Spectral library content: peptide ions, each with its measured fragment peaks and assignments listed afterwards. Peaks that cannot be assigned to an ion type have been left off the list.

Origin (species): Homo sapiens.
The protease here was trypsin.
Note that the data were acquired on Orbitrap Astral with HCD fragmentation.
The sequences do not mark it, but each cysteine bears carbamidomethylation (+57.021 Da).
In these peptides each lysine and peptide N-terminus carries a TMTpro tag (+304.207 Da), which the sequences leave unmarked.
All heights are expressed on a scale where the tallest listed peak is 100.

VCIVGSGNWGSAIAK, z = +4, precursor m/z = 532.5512
(159.091, 24) = imm W
(305.215, 13) = tag ion
(376.287, 4) = a1
(404.282, 37) = b1
(451.320, 77) = y1
(505.332, 7) = y2-NH3
(522.357, 100) = y2
(536.315, 6) = a2
(564.313, 78) = b2
(635.442, 17) = y3
(649.403, 11) = a3
(667.855, 5) = y11-NH3 2+
(677.397, 52) = b3
(706.473, 9) = y4
(776.466, 26) = b4
(793.509, 6) = y5
(850.532, 8) = y6
ID confidence: 99%

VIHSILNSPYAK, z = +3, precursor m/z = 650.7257
(110.071, 44) = imm H
(136.076, 6) = imm Y
(201.123, 3) = internal SI
(202.081, 3) = internal NS
(225.098, 4) = internal HS
(233.128, 15) = internal PY-CO
(261.122, 6) = internal PY
(305.214, 15) = tag ion
(327.716, 51) = b3 2+
(362.226, 73) = b4-H2O 2+
(371.231, 100) = b4 2+
(391.741, 4) = y4 2+
(404.283, 22) = b1
(418.769, 24) = b5-H2O 2+
(427.773, 12) = b5 2+
(451.319, 35) = y1
(484.317, 5) = b6 2+
(517.367, 47) = b2
(522.356, 33) = y2
(532.331, 4) = b7-H2O 2+
(541.338, 5) = b7 2+
(575.847, 4) = b8-H2O 2+
(584.852, 5) = b8 2+
(624.374, 4) = b9-H2O 2+
(626.428, 4) = a3
(644.722, 3) = prec-H2O 3+
(654.423, 9) = b3
(685.420, 21) = y3
(713.462, 4) = a4
(723.445, 5) = b4-H2O
(741.453, 13) = b4
(764.460, 3) = y4-H2O
(782.472, 45) = y4
(836.527, 3) = b5-H2O
(854.544, 8) = b5
(869.507, 11) = y5
(965.541, 3) = y6-H2O
(966.525, 3) = y6-NH3
(967.628, 4) = b6
(983.547, 10) = y6
(1081.673, 3) = b7
ID confidence: 99%

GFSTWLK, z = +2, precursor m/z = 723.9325
(159.094, 25) = imm W
(305.215, 80) = tag ion
(451.318, 100) = y1
(481.316, 35) = a2
(509.306, 26) = b2
(546.396, 18) = y2-H2O
(564.405, 69) = y2
(679.371, 50) = b4-H2O
(697.384, 28) = b4
(750.488, 51) = y3
(833.525, 66) = y4-H2O
(855.473, 24) = a5
(883.464, 23) = b5
(938.568, 35) = y5
ID confidence: 90%

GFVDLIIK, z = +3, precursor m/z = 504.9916
(120.080, 7) = imm F
(451.319, 44) = y1
(509.303, 13) = b2
(564.403, 100) = y2
(608.366, 5) = b3
(677.482, 4) = y3
(723.397, 60) = b4
(836.480, 15) = b5
ID confidence: 99%

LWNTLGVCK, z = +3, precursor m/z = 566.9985
(157.098, 4) = internal GV
(159.091, 10) = imm W
(198.086, 7) = internal NT-H2O
(216.098, 4) = internal NT
(297.664, 11) = y2-NH3 2+
(301.128, 5) = internal WN
(305.216, 10) = tag ion
(306.177, 20) = y2 2+
(390.302, 6) = a1
(418.298, 53) = b1
(440.762, 4) = y5 2+
(451.319, 32) = y1
(604.375, 33) = b2
(611.350, 100) = y2
(718.416, 34) = b3
(767.438, 35) = y4
(801.456, 20) = b4-H2O
(819.466, 29) = b4
(932.549, 7) = b5
(989.573, 12) = b6
(1088.638, 7) = b7
ID confidence: 99%